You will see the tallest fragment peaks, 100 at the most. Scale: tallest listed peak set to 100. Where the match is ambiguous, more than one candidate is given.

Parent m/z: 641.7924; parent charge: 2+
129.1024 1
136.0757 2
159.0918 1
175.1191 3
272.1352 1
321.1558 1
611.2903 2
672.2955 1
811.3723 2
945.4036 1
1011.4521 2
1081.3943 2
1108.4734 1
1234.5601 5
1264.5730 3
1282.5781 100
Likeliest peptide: [+27.9949]-SRAEAESWYR
Posterior probability: 20%
Competing matches: S[+27.9949]RAEAESWYR - 15%
Precursor neutral mass: 1281.570 Da
Peaks accounted for, assuming the first: imm(Y) (136.0757), imm(W) (159.0918), y1 (175.1191), b2 (272.1352), y2-NH3 (321.1558), y4 (611.2903), b6 (672.2955), y6 (811.3723), b8 (945.4036), y8 (1011.4521), b9 (1108.4734), precursor (1282.5781)

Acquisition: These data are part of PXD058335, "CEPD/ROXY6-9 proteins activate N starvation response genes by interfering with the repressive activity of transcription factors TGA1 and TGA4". This sample is of Arabidopsis thaliana origin. Cleaved with trypsin. The instrument in this experiment was Q Exactive HF. Where isotope peaks gave a fragment's charge, it was converted to its singly charged m/z.